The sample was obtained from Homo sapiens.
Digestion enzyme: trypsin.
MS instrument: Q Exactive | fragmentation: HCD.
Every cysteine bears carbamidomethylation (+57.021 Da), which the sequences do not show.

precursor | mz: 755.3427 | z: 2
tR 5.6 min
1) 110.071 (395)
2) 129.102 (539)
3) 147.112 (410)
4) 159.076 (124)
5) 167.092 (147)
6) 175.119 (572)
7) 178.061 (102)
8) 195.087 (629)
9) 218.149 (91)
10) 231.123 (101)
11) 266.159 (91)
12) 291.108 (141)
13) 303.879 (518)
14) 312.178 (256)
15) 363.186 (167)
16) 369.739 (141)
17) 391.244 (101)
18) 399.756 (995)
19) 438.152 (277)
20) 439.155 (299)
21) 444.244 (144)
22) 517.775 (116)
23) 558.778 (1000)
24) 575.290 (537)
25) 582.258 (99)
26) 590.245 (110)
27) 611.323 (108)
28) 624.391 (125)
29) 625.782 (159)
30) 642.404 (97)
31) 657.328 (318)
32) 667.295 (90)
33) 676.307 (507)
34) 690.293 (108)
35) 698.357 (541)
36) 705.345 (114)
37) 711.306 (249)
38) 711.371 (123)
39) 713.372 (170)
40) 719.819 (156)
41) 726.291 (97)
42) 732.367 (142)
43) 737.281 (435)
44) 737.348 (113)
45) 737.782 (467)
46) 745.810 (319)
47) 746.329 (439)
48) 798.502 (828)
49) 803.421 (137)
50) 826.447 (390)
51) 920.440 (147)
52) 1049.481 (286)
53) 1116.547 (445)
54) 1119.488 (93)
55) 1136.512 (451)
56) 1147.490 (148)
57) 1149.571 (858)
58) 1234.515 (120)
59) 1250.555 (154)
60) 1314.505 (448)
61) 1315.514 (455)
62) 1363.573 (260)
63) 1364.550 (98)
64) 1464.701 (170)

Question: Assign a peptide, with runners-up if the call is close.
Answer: ASTNSETNRGESEK
Estimated confidence: very strong

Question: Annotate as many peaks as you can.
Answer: 147.112 y1 +K | 363.186 y3 +SE | 705.345 y6 +RGE | 920.440 y8 +TN | 1049.481 y9 +E | 1136.512 y10 +S | 1250.555 y11 +N | 625.782 y11^2 | 676.307 y12^2 +T | 719.819 y13^2 +S | 159.076 b2 +AS | 590.245 b6 | 1147.490 b11 | 1234.515 b12 +S | 1363.573 b13 +E | 129.102 y1-H2O | 1119.488 y10-NH3 | 667.295 y12-H2O^2 | 711.306 y13-NH3^2 | 746.329 prec-H2O^2

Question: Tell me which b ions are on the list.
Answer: b2, b6, b11, b12 and b13.